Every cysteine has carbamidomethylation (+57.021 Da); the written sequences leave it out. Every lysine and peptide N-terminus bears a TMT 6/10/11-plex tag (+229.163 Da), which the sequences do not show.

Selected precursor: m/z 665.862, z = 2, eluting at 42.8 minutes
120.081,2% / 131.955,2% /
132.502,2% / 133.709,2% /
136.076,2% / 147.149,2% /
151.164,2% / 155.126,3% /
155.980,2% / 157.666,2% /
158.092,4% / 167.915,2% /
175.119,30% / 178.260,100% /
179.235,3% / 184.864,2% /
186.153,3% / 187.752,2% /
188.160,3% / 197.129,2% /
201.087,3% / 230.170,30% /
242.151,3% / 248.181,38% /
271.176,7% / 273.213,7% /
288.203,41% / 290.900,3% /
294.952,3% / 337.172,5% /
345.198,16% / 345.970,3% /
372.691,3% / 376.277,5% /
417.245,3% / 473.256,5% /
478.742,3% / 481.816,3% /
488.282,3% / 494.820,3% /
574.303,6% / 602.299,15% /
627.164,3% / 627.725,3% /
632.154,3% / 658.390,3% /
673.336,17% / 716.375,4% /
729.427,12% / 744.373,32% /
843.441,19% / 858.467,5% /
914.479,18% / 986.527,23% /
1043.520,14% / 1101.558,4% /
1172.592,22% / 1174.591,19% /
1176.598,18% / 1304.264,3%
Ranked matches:
* DQEAAVAELR (0.99)
Modifications: only the fixed ones
Elemental formula: C53[13C]4H96N15[15N]O20
Calculated monoisotopic mass: 1329.7091 Da
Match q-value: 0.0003
Residues whose order the peaks leave open: none
Ion assignments:
120.081,2% <unknown> / 131.955,2% <unknown> /
132.502,2% <unknown> / 133.709,2% <unknown> /
136.076,2% <unknown> / 147.149,2% <unknown> /
151.164,2% <unknown> / 155.126,3% <unknown> /
155.980,2% <unknown> / 157.666,2% <unknown> /
158.092,4% <y1-NH3> / 167.915,2% <unknown> /
175.119,30% <y1> / 178.260,100% <unknown> /
179.235,3% <unknown> / 184.864,2% <unknown> /
186.153,3% <unknown> / 187.752,2% <unknown> /
188.160,3% <unknown> / 197.129,2% <unknown> /
201.087,3% <internal EA> / 230.170,30% <tag ion> /
242.151,3% <internal AAV> / 248.181,38% <unknown> /
271.176,7% <y2-NH3> / 273.213,7% <unknown> /
288.203,41% <y2> / 290.900,3% <unknown> /
294.952,3% <unknown> / 337.172,5% <unknown> /
345.198,16% <b1> / 345.970,3% <unknown> /
372.691,3% <unknown> / 376.277,5% <unknown> /
417.245,3% <y3> / 473.256,5% <b2> /
478.742,3% <unknown> / 481.816,3% <unknown> /
488.282,3% <y4> / 494.820,3% <unknown> /
574.303,6% <a3> / 602.299,15% <b3> /
627.164,3% <unknown> / 627.725,3% <unknown> /
632.154,3% <unknown> / 658.390,3% <y6> /
673.336,17% <b4> / 716.375,4% <a5> /
729.427,12% <y7> / 744.373,32% <b5> /
843.441,19% <b6> / 858.467,5% <y8> /
914.479,18% <b7> / 986.527,23% <y9> /
1043.520,14% <b8> / 1101.558,4% <unknown> /
1172.592,22% <unknown> / 1174.591,19% <unknown> /
1176.598,18% <unknown> / 1304.264,3% <unknown>

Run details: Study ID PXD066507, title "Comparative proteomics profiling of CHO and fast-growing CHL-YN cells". The sample comes from Cricetulus griseus. Sample conditions: tmt channels: CHO-K1-IgG cells, CHL-YN-IgG cells, lung tissue (triplicates); fraction: 23. The digest was prepared with trypsin. Setup: Orbitrap Fusion Lumos, HCD.